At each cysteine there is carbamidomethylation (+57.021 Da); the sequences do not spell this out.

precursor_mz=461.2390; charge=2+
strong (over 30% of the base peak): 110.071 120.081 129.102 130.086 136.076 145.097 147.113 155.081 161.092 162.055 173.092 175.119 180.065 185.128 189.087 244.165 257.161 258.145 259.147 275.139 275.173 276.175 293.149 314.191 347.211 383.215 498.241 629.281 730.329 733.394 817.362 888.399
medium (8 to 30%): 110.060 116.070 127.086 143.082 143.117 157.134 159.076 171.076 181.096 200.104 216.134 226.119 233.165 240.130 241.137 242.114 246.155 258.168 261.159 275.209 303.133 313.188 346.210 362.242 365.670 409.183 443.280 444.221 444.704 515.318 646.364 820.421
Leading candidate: TSSMGTLPK
Match confidence: 99%
Runners-up: none close
Modifications: none; Calculated mass: 920.4637 Da; Mass error: -0.3 ppm; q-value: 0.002; Peptide ends: one end was not made by the enzyme; Stretches of unproven order: G5-L7
Annotated peaks:
| m/z | ion |
|---|---|
| 129.102 | y1-H2O |
| 161.092 | a2 |
| 244.165 | y2 |
| 147.113 | y1 |
| 130.086 | y1-NH3 |
| 733.394 | y7 |
| 189.087 | b2 |
| 515.318 | y5 |
| 171.076 | b2-H2O |
| 820.421 | y8 |
| 646.364 | y6 |

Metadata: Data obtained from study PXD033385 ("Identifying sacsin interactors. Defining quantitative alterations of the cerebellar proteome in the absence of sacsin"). The study covers Homo sapiens and Mus musculus. Experimental condition: strain: C57BL/6; material: cerebellum; genotype: Sacs knockout; extract: whole tissue lysate (8 M urea); method: Orbitrap Exploris 480. The peptides come from proteins digested with trypsin. Fragmentation = HCD.